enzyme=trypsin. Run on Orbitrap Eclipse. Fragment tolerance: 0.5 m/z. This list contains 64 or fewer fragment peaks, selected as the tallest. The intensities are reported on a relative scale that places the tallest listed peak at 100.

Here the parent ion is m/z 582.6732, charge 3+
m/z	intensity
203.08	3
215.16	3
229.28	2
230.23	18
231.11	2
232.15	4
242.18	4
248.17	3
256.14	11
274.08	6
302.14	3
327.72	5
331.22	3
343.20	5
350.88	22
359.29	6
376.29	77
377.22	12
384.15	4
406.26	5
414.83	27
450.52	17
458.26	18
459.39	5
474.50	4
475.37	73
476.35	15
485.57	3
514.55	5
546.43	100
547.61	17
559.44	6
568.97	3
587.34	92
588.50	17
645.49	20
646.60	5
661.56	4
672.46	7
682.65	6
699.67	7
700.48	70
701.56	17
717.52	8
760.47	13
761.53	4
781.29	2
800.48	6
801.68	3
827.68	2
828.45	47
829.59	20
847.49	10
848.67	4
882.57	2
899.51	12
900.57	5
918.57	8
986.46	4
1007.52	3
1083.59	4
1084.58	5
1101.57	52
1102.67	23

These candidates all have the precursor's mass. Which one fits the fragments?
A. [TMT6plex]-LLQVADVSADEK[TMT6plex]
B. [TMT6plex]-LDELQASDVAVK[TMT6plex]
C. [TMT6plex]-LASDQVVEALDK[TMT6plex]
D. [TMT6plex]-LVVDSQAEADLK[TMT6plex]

Option B.

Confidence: secure
Assignments:
546.43,y3
587.34,b3
376.29,y1
475.37,y2
700.48,b4
1101.57,b8
828.45,b5
414.83,b5++
1102.67,b8 iso1
350.88,b4++
829.59,b5 iso1
645.49,y4
458.26,b2
701.56,b4 iso1
450.52,b6++
588.50,b3 iso1
547.61,y3 iso1
476.35,y2 iso1
760.47,y5
377.22,y1 iso1
899.51,b6
847.49,y6
918.57,y7
672.46,a4
800.48,a5
359.29,y1-NH3
1084.58,b8-NH3
646.60,y4 iso1
459.39,b2 iso1
343.20,b1
986.46,b7
761.53,y5 iso1
848.67,y6 iso1
1083.59,b8-H2O